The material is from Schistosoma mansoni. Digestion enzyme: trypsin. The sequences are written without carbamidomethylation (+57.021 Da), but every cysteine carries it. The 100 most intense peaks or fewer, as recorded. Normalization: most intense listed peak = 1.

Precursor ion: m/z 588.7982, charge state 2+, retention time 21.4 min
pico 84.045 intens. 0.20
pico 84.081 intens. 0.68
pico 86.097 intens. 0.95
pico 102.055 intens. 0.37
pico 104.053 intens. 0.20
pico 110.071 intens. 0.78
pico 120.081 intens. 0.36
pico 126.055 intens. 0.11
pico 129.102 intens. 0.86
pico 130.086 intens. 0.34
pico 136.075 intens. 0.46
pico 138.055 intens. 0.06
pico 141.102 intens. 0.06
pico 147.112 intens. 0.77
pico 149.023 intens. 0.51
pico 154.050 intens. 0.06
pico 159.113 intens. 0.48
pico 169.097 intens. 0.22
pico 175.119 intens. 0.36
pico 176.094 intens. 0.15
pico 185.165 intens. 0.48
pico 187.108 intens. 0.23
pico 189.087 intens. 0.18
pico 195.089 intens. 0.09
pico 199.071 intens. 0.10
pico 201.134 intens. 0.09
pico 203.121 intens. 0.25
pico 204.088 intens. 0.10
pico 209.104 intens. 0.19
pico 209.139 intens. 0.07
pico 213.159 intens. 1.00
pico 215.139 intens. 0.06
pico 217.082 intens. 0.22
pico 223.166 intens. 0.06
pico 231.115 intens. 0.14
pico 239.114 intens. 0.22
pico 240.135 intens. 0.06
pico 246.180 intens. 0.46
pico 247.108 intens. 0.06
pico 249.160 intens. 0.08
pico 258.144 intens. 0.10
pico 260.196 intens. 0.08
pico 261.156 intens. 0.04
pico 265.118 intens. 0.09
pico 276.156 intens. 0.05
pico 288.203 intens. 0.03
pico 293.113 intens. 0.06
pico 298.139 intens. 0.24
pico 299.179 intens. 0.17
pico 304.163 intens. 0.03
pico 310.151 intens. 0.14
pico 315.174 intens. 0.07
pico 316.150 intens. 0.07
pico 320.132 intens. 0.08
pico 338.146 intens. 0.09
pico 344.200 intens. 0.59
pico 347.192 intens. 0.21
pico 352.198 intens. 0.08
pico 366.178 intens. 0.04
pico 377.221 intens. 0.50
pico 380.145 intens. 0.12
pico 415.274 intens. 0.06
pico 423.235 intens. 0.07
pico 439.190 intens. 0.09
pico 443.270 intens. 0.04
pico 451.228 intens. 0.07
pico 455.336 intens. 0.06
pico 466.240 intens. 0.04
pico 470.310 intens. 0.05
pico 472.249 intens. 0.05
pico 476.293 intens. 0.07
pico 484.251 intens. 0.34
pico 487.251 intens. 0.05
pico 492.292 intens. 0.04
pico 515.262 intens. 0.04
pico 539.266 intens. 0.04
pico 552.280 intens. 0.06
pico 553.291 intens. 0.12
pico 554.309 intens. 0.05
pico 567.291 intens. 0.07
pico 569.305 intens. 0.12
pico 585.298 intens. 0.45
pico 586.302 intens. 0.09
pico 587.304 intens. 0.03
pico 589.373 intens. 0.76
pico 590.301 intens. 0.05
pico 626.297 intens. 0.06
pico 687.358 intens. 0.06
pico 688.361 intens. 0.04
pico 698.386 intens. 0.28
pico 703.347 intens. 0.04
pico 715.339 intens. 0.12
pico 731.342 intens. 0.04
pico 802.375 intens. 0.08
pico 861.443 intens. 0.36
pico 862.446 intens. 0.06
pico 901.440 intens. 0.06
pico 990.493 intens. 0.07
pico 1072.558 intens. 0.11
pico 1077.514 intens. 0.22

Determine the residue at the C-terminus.
Lysine, K.

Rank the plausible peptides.
VSEYITHAEK (firm)

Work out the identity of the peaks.
| m/z | ion |
|---|---|
| 147.112 | y1 |
| 276.156 | y2 |
| 347.192 | y3 |
| 484.251 | y4 |
| 585.298 | y5 |
| 698.386 | y6 |
| 861.443 | y7 |
| 990.493 | y8 |
| 1077.514 | y9 |
| 539.266 | y9^2+ |
| 187.108 | b2 |
| 316.150 | b3 |
| 901.440 | b8 |
| 451.228 | b8^2+ |
| 129.102 | y1-H2O |
| 130.086 | y1-NH3 |
| 258.144 | y2-H2O |
| 466.240 | y4-H2O |
| 567.291 | y5-H2O |
| 169.097 | b2-H2O |
| 298.139 | b3-H2O |
| 159.113 | a2 |
| 310.151 | internal THA |
| 320.132 | internal HAE-H2O |
| 338.146 | internal HAE |
| 352.198 | internal ITH |
| 380.145 | internal SEY |
| 423.235 | internal ITHA |
| 439.190 | internal THAE |
| 515.262 | internal YITH |
| 84.045 | imm E-H2O |
| 84.081 | imm K-NH3 |
| 86.097 | imm L/I |
| 102.055 | imm E |
| 110.071 | imm H |
| 136.075 | imm Y |
| 586.302 | y5 M+1 |
| 587.304 | y5 M+2 |
| 862.446 | y7 M+1 |

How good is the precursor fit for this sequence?
A theoretical m/z of 588.7984 puts the error at -0.3 ppm.

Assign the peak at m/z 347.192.
m/z 347.192 represents y3, namely the last 3 residues (AEK), charge 1+.